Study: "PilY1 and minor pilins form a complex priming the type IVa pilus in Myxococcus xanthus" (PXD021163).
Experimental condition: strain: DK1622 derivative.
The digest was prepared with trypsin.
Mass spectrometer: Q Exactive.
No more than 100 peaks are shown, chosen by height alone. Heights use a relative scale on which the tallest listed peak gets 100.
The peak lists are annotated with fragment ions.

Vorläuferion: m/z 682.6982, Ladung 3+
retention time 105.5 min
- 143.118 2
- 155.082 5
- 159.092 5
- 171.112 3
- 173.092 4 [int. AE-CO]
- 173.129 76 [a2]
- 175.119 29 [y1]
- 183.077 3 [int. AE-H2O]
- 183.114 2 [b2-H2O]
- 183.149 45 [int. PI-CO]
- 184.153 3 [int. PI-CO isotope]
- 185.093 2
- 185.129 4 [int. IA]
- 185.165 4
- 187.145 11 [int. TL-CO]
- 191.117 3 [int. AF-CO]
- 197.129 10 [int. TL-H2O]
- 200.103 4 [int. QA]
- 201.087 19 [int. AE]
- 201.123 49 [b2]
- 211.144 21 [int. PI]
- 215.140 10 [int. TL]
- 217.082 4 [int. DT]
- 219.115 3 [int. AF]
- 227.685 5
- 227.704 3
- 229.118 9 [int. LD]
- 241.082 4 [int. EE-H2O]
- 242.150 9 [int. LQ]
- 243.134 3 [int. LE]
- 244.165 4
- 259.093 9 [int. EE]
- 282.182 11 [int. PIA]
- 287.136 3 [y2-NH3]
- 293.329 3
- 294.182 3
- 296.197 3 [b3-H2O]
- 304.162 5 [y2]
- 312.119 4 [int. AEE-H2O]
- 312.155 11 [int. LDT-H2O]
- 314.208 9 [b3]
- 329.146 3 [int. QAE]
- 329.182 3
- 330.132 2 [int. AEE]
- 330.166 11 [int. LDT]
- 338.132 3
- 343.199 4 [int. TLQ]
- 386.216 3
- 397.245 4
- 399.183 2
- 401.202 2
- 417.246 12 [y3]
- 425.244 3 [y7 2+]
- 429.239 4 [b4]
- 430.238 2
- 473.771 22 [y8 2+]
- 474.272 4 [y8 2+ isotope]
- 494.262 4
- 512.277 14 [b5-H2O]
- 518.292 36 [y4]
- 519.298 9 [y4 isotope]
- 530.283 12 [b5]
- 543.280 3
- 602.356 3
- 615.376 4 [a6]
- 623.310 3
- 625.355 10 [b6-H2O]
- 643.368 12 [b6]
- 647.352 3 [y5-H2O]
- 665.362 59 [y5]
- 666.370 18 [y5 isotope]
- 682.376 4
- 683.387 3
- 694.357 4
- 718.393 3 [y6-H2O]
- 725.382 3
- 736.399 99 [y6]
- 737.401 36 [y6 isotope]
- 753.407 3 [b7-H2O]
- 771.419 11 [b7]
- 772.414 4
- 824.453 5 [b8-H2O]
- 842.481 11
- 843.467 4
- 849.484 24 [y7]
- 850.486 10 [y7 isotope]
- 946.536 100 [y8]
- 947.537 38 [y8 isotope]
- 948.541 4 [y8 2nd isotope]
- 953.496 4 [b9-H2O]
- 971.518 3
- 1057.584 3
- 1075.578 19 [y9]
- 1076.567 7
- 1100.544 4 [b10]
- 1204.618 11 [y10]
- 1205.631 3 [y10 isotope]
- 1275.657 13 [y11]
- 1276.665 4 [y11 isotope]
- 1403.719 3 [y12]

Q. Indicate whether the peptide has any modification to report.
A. No, none.

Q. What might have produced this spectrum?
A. SLLDTLQAEEPIAFTLER [almost certain]

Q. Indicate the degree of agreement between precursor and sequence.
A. The expected m/z is 682.6966, making the error +2.3 ppm.

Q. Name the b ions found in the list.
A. b2, b3, b4, b5, b6, b7 and b10.